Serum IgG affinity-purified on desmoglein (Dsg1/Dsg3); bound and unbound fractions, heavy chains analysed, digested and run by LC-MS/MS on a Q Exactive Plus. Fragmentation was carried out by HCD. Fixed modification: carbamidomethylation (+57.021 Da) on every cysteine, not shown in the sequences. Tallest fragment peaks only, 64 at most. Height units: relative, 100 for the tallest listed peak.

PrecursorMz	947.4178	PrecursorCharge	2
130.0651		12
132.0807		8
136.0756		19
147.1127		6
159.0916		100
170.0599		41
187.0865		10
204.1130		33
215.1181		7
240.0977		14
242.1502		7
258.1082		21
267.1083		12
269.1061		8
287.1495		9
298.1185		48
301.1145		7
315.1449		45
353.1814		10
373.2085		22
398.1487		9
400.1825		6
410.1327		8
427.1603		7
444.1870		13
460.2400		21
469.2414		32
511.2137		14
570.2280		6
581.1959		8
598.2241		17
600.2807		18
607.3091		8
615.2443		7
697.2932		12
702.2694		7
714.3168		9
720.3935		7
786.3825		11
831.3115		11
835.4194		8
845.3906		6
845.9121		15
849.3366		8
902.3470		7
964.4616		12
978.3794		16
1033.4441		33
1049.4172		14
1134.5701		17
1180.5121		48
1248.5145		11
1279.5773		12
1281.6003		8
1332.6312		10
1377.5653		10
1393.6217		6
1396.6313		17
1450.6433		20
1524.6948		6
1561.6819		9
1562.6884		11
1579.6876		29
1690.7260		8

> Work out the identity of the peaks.
- y4, 469.2414
- y5, 600.2807
- y7, 786.3825
- y9, 1033.4441
- y10, 1180.5121
- y11, 1279.5773
- y12, 1393.6217
- y13, 1450.6433
- y14, 1579.6876
- b2, 315.1449
- b3, 444.1870
- b6, 714.3168
- y14-H2O, 1561.6819
- y15-NH3, 1690.7260
- b2-NH3, 298.1185
- b3-NH3, 427.1603
- b5-NH3, 598.2241
- b6-NH3, 697.2932
- a2, 287.1495
- int. QE-H2O, 240.0977
- int. QE, 258.1082
- int. HE, 267.1083
- int. MH, 269.1061
- int. EGN, 301.1145
- int. MHE, 398.1487
- int. EGNV, 400.1825
- immonium W, 159.0916
- y14-H2O 13C, 1562.6884

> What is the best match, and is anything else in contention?
WQEGNVFSCSVMHEAL
Certainty: 0.99

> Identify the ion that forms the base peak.
The peak at m/z 159.0916 belongs to immonium W, i.e. the immonium ion of tryptophan.

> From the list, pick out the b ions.
b2, b3 and b6.